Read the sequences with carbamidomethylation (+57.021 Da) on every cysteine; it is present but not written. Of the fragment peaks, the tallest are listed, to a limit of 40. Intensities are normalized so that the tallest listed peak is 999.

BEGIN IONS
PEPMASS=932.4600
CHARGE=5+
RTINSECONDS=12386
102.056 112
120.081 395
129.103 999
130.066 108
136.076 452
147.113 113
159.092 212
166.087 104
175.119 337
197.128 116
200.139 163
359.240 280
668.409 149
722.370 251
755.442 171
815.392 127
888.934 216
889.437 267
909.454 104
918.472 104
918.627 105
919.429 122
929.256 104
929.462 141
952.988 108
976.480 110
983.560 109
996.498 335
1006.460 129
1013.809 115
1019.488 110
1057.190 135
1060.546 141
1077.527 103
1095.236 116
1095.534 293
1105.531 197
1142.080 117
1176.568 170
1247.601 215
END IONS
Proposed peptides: {"DVRQQYESVAAKNLQEAEEWYKSKFADLSEAANRNNDALR at M+1": "very likely, 85%"}
Modifications: none | Formula: C200H310N60O69 | Calculated mass: 4656.2593 Da | Share of listed intensity explained: 59% | Protein match: Vimentin (VIM, P08670) | Measured neutral mass: 4657.264 Da (M+1 peak) | Order not fixed by the main ion series: D1-E7, K12-Q15, E16-W20, A26-D27, L28-D37, A38-L39
Ions assigned: 102.056 imm. E | 120.081 imm. F | 136.076 imm. Y | 159.092 imm. W | 175.119 y1 | 200.139 AK internal | 359.240 y3 | 722.370 y13^2 | 815.392 y15^2 | 888.934 y16^2 | 889.437 b22^3 | 919.429 b7 | 952.988 y17^2 | 976.480 y25^3 | 996.498 y18^2 | 1006.460 b8 | 1060.546 y19^2 | 1077.527 a9 | 1105.531 b9 | 1142.080 y20^2 | 1176.568 b10 | 1247.601 b11

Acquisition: The biological source of the sample is Homo sapiens. Sample conditions: material: peripheral blood mononuclear cells; treatment: inflammatory stimulation plus dexamethasone; extract: nuclear proteins; method: Q Exactive LC-MS/MS. Digest: trypsin. Peptides were fragmented with HCD.